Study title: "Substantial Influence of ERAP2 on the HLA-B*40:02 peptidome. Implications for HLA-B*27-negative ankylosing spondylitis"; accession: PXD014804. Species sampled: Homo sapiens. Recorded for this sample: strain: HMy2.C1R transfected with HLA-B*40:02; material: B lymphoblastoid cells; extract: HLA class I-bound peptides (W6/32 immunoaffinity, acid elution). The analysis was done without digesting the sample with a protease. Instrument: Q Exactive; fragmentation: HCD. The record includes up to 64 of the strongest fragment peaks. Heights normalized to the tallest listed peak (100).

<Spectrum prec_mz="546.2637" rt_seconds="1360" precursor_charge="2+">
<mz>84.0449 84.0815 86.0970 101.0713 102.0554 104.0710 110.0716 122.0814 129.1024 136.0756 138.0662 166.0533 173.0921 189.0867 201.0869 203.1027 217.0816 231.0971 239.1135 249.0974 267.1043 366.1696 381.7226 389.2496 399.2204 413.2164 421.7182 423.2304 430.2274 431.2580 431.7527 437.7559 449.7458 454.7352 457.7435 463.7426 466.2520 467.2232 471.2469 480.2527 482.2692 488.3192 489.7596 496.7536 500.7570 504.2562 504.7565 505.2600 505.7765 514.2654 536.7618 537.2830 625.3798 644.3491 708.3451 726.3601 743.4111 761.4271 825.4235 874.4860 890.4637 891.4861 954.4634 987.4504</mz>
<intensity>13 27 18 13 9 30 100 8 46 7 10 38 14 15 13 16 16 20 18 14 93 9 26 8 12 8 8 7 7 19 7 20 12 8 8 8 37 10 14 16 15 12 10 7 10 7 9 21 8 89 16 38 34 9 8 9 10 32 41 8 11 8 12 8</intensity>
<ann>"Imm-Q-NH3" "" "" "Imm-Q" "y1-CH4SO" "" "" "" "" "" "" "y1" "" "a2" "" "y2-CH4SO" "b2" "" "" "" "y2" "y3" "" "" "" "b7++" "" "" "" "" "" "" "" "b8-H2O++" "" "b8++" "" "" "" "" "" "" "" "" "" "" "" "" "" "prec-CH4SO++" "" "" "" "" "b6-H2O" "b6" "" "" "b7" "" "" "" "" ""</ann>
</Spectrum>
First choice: DTQRPQVTM[+15.9949]
Probability: 0.55